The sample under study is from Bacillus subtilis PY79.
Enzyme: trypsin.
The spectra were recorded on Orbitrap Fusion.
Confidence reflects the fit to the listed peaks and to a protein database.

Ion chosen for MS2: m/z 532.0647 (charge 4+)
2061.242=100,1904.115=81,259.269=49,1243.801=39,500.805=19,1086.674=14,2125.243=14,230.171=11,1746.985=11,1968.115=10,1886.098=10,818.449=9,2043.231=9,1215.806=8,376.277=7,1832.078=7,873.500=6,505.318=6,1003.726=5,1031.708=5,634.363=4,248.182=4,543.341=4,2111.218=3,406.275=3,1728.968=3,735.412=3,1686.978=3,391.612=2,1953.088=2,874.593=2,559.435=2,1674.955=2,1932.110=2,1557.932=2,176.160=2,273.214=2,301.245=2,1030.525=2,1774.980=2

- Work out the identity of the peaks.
  230.171 [tag ion] | 376.277 [y1+] | 505.318 [y2+] | 559.435 [a1+] | 634.363 [y3+] | 735.412 [y4+] | 818.449 [y5-CH4SO+] | 1003.726 [a3+] | 1030.525 [y7-CH4SO+] | 1215.806 [a5+] | 1243.801 [b5+] | 2125.243 [parent+]

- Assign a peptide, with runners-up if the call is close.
  (tmt)-K(tmt)SK(tmt)PDM(ox)TEEK(tmt)
Certainty: near certain

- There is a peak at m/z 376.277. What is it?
  That peak, m/z 376.277, is y1+: the last residue (K), charge 1+.

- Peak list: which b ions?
  b5.

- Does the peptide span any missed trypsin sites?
  After K1; 1 in total.